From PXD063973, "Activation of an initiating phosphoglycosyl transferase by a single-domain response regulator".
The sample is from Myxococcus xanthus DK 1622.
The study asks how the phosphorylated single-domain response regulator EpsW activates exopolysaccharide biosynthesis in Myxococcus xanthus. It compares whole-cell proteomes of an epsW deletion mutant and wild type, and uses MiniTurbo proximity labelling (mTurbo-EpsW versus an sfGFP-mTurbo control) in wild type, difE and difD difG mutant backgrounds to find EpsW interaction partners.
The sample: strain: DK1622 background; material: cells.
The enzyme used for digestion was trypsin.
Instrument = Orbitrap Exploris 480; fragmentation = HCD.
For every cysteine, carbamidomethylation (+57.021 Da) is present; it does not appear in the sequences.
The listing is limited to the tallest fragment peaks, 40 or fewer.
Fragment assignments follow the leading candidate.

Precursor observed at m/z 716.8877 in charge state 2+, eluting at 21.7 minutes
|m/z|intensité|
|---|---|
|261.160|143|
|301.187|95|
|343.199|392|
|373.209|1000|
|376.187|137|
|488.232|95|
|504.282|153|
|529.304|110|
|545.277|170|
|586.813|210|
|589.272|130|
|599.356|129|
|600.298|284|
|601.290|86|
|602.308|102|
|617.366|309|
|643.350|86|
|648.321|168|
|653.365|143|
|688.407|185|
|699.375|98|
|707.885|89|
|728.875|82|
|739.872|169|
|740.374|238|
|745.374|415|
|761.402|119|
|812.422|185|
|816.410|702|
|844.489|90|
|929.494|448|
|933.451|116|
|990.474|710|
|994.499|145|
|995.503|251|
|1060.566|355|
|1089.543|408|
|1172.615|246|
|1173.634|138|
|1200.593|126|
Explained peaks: 373.209 [y3] | 488.232 [y4] | 745.374 [y7] | 816.410 [y8] | 929.494 [y9] | 529.304 [y10 2+] | 1172.615 [y11] | 586.813 [y11 2+] | 643.350 [y12 2+] | 261.160 [b2] | 376.187 [b3] | 504.282 [b4] | 617.366 [b5] | 688.407 [b6] | 844.489 [b8] | 1060.566 [b10] | 599.356 [b5-H2O] | 707.885 [prec-H2O 2+]
Potential peptides:
  FLDKLAGVTDPEK: 99%
Monoisotopic mass: 1431.7609 Da; Mass error: -0.1 ppm; Explained intensity: 53%; Cleavages seen: 9 of 12; Protein: GMP synthase [glutamine-hydrolyzing] (guaA, Q1D5W6); Residues: 287-299; Order not fixed by the main ion series: G7-V8, P11-K13
Looks chimeric with: TLQVGGDLSEEVGK/2 at m/z 716.37, with 343.199 [b3] | 648.321 [y6] | 761.402 [y7] | 933.451 [y9] | 990.474 [y10] | 1089.543 [y11]